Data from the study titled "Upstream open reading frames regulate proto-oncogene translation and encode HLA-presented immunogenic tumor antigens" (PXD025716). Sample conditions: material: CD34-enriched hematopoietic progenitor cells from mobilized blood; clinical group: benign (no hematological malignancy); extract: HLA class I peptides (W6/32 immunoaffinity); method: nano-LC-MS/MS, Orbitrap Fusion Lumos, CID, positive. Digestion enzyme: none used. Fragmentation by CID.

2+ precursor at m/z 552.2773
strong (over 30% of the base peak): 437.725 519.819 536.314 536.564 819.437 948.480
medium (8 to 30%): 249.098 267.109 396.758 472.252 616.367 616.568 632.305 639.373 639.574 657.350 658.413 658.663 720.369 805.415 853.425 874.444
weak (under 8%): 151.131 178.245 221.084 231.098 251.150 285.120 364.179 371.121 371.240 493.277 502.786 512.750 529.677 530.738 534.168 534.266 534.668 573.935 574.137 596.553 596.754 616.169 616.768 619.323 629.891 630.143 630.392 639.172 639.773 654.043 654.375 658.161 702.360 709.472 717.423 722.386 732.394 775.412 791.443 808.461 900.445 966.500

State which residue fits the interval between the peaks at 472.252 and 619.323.
Spacing 147.071 -> phenylalanine (F), residue mass 147.068.

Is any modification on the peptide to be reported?
Nope.

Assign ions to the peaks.
267.11 (y2-18), 285.12 (y2), 472.25 (b4), 619.32 (b5), 632.31 (y5), 702.36 (b6-18), 720.37 (b6), 791.44 (a7), 819.44 (b7), 948.48 (b8)

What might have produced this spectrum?
SRLDFTVEH
Certainty: 99%
Competing matches: none close

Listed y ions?
y2 and y5.

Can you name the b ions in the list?
b4, b5, b6, b7 and b8.

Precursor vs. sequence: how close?
The theoretical m/z is 552.2776, which gives an error of -0.6 ppm.

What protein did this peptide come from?
BOS complex subunit NOMO1 (NOMO1, Q15155), residues 307 to 315 (not unique: other genes encoding it, 2).